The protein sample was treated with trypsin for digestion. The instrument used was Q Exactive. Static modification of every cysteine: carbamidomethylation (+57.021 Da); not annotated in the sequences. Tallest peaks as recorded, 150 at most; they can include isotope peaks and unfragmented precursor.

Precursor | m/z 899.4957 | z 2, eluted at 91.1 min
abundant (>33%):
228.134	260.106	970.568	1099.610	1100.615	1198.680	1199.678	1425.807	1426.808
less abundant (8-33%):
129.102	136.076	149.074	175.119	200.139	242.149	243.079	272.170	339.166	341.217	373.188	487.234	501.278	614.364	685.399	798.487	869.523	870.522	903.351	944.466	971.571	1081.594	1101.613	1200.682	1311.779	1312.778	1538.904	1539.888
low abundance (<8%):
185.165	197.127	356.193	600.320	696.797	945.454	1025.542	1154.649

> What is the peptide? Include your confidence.
* MQLNLVETALALGATPR (firm)

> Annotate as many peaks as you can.
1099.610 [y11] | 1198.680 [y12] | 260.106 [b2] | 1100.615 [y11 13C] | 1199.678 [y12 13C] | 970.568 [y10] | 228.134 [internal LN] | 1425.807 [y14] | 1426.808 [y14 13C] | 971.571 [y10 13C] | 798.487 [y8] | 869.523 [y9] | 1311.779 [y13] | 614.364 [y6] | 1200.682 [y12 13C2] | 175.119 [y1] | 1538.904 [y15] | 685.399 [y7] | 272.170 [y2] | 1101.613 [y11 13C2] | 1081.594 [y11-H2O] | 487.234 [b4] | 243.079 [b2-NH3] | 1312.778 [y13 13C] | 341.217 [internal LNL] | 501.278 [y5] | 200.139 [internal LN-CO] | 373.188 [b3] | 870.522 [y9 13C] | 242.149 [internal QL] | 600.320 [b5] | 356.193 [y3-NH3]

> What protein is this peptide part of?
Protein ALUMINUM SENSITIVE 3 (ALS3, Q9ZUT3), residues 165 to 181.